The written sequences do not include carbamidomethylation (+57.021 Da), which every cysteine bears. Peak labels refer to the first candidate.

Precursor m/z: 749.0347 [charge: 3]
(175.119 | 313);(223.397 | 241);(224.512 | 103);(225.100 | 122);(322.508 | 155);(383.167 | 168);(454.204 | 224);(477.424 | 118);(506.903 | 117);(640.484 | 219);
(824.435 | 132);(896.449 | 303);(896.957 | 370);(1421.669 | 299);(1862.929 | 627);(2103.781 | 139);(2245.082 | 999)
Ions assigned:
175.119	y1 +R
1421.669	y10
896.449	y13++ +EKI
1862.929	y14 +A
383.167	b4
454.204	b5 +A
2245.082	parent
225.100	internal SH
896.957	y13++ 13C
Top hit: TGSHAEKIPQNRDWWYTR - 0.60

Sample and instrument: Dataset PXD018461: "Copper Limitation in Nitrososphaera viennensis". The analysed material came from Nitrososphaera viennensis EN76. Sample conditions: strain: EN76; material: cells; treatment: copper limitation (TETA chelator); time: 13 days; extract: TRIzol protein extract. Proteolysis was carried out with trypsin. Acquisition was done on Q Exactive Plus. These are deconvoluted peaks, so an ion of higher charge, the precursor included, can appear at its 1+ m/z.